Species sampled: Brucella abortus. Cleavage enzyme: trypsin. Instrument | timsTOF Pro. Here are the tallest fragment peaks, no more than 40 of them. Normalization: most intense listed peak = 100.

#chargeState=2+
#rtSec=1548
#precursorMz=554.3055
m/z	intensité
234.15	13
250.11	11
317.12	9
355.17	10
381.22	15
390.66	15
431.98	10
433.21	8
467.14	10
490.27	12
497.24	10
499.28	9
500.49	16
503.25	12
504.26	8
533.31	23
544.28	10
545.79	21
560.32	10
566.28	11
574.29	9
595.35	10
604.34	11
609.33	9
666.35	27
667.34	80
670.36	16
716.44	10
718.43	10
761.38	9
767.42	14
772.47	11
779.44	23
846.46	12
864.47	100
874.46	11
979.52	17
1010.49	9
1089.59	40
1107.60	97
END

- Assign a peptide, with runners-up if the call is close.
  KEAIGIDFSK, 99%

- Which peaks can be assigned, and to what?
  y6 (666.35); y7 (779.44); y9 (979.52); y3 (381.22); y2 (234.15); y9 2+ (490.27); b6-NH3 (595.35); y5 (609.33); internal GIDF (433.21)

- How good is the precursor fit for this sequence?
  The mass error is -0.7 ppm, as the calculated m/z is 554.3059.

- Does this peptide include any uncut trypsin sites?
  1, C-terminal to K1.